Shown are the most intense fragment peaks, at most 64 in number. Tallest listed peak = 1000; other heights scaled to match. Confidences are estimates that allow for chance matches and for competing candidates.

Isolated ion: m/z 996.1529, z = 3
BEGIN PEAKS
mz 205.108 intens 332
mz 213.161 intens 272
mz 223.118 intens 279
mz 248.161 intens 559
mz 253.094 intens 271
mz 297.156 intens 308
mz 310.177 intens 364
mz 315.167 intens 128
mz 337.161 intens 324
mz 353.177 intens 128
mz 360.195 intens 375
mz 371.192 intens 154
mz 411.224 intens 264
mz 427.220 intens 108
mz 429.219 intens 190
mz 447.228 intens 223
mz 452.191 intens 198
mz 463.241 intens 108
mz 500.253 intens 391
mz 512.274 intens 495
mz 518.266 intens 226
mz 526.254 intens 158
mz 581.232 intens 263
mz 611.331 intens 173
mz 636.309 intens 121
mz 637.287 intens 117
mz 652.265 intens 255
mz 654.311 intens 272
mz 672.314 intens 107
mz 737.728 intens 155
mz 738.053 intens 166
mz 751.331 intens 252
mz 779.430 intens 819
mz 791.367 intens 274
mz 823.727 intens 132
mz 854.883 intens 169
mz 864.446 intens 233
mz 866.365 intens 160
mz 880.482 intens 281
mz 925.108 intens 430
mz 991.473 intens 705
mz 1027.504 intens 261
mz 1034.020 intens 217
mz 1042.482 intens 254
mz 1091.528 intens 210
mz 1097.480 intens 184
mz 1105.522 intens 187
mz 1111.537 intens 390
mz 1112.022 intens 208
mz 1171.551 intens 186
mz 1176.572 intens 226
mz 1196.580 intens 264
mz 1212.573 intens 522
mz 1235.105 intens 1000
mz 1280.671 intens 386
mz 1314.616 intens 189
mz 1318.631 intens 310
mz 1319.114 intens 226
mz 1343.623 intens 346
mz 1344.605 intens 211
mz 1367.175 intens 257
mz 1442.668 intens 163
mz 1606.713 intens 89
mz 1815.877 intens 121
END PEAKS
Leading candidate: VIM[Oxidation]SAPPKDDTPIYVMGINHHQYDTK 99%
Mods: oxidation on M3; Formula: C132H204N34O41S2; Calculated monoisotopic mass: 2985.4365 Da; Backbone bonds with an ion: 13 of 25; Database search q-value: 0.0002; Protein match: Glyceraldehyde-3-phosphate dehydrogenase (PF3D7_1462800, Q8IKK7); Position in protein: 119-144; Precursor neutral mass: 2985.437 Da; Residues the ladder does not order: V1-I2, P6-T11, P12-Y14, G17-I18, N19-H20, Y23-D24, T25-K26
Peak assignments: y2 at 248.161; y4 at 526.254; y5 at 654.311; y6 at 791.367; y8 at 1042.482; y10 at 1212.573; y11 at 1343.623; y11++ at 672.314; y12 at 1442.668; y15 at 1815.877; y21++ at 1235.105; b2 at 213.161; b3 at 360.195; b4 at 447.228; b5 at 518.266; b11 at 1171.551; y5-H2O at 636.309; y5-NH3 at 637.287; b4-H2O at 429.219; b5-H2O at 500.253; internal-DTPI at 427.220

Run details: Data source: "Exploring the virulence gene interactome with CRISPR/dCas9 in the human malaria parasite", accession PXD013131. The sample is from Plasmodium falciparum 3D7. Enzyme: trypsin. The instrument in this experiment was Q Exactive HF-X; ions were fragmented by HCD.